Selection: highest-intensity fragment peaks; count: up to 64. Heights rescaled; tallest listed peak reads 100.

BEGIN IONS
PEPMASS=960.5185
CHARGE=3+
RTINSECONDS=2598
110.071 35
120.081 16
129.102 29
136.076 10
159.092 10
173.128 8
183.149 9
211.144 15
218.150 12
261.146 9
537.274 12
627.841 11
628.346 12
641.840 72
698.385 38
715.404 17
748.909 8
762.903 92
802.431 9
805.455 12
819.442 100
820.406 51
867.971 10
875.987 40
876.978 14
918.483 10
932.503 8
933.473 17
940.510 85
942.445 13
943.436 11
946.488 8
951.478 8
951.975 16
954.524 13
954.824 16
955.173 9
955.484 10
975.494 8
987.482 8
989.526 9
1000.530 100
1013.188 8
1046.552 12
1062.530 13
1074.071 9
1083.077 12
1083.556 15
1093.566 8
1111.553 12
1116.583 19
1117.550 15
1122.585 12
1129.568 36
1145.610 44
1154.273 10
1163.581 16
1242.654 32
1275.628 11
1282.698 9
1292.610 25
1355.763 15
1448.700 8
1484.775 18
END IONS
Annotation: y2 +AK (218.150); y7 (715.404); y8 +S (802.431); y10 +PT (1000.530); y11 +E (1129.568); y12 +L (1242.654); y13 +L (1355.763); y14 +E (1484.775); y16(2+) +HI (867.971); b8 (918.483); b9 +A (989.526); b10 +G (1046.552); b11 +V (1145.610); b12 +H (1282.698); b12(2+) (641.840); b13(2+) +I (698.385); b14(2+) +E (762.903); b15(2+) +L (819.442); b16(2+) +L (875.987); b17(2+) +E (940.510); b20(2+) +PTS (1083.077); y1-18 (129.102); y11-18 (1111.553); b2-17(2+) (120.081); b20-18(2+) (1074.071); b21-18(2+) (1122.585); precursor-18(3+) (954.524); precursor-17(3+) (954.824); imm H (110.071)
Top hit: VRVAMFDVAGVHIELLEPTSPESAIAK (99%)
Error: +2.6 ppm
Share of listed intensity explained: 67%
Cleavages seen: 13 of 26
Protein match: Methylmalonyl-CoA epimerase (Amuc_0200, B2UM95)
Order not fixed by the main ion series: V1-V8, P18-T19, P21-I25, A26-K27

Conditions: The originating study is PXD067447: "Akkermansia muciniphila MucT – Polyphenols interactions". The sample material stems from Akkermansia muciniphila ATCC BAA-835. Sample details: strain: MucT (ATCC BAA-835); material: cells; medium: basal medium; treatment: vehicle control; time: 21 h. Protease for the digest: trypsin. Precursors were fragmented using HCD; instrument: Orbitrap Exploris 480.